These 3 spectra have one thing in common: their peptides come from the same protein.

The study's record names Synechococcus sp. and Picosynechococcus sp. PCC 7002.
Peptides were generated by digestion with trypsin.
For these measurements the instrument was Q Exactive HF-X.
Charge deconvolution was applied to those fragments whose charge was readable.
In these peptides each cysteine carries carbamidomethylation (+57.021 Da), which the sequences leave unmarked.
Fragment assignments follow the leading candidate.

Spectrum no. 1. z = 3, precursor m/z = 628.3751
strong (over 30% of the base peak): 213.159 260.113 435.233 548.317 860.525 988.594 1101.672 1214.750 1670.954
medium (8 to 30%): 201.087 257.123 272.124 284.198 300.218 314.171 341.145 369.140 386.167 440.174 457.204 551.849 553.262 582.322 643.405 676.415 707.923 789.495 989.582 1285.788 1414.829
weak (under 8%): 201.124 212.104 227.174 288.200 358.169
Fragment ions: y3 +PYR (435.233), y4 +L (548.317), y5 +K (676.415), y6 +L (789.495), y7 +A (860.525), y8 +Q (988.594), y9 +L (1101.672), y10 +I (1214.750), y11 +A (1285.788), y11^2+ (643.405), y12 +E (1414.829), y12^2+ (707.923), y15 +ANA (1670.954), b2 +LV (213.159), b3 +A (284.198), internal AE (201.087), internal IL (227.174), internal ANA (257.123), internal AEA (272.124), internal EAI (314.171), internal ANAE (386.167)
Likeliest peptide: LVANAEAILQALKLPYR
Confidence: firm, 99%

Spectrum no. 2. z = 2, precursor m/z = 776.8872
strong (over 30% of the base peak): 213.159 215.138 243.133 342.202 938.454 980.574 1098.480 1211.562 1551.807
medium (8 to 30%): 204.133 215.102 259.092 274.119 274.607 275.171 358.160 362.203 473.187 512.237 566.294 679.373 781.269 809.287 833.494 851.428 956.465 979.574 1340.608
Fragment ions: y2 +GK (204.133), y3 +A (275.171), y4 +S (362.203), y6 +GF (566.294), y7 +L (679.373), y9 +GD (851.428), y10 +S (938.454), y11 +C (1098.480), y12 +L (1211.562), y13 +E (1340.608), b2 +VL (213.159), b3 +E (342.202), internal LE-CO (215.138), internal LE (243.133), internal LC (274.119)
Likeliest peptide: VLELCSGDLGFSAGK
Confidence: firm, 99%

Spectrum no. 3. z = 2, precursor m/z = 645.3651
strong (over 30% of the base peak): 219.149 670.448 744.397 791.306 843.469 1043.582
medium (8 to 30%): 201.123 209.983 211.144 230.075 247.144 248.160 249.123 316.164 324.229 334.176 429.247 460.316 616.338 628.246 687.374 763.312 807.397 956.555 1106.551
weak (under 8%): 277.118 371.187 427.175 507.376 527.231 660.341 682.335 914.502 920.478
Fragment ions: y6 (616.338), y7 +A (687.374), y8 +G (744.397), y9 +V (843.469), y10 +L (956.555), y11 +S (1043.582), b2 +FV (247.144), b3 +S (334.176), b3-H2O (316.164), b4-H2O (429.247), a2 (219.149), internal SL (201.123)
Likeliest peptide: FVSLVGAGAALER
Confidence: firm, 99%

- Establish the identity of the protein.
  Serine--tRNA ligase (serS, B1XJM0, Picosynechococcus sp.).

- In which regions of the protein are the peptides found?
  FVSLVGAGAALER (169-181), LVANAEAILQALKLPYR (307-323), VLELCSGDLGFSAGK (324-338).

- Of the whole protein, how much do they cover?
  11% coverage, from 45 of 427 residues.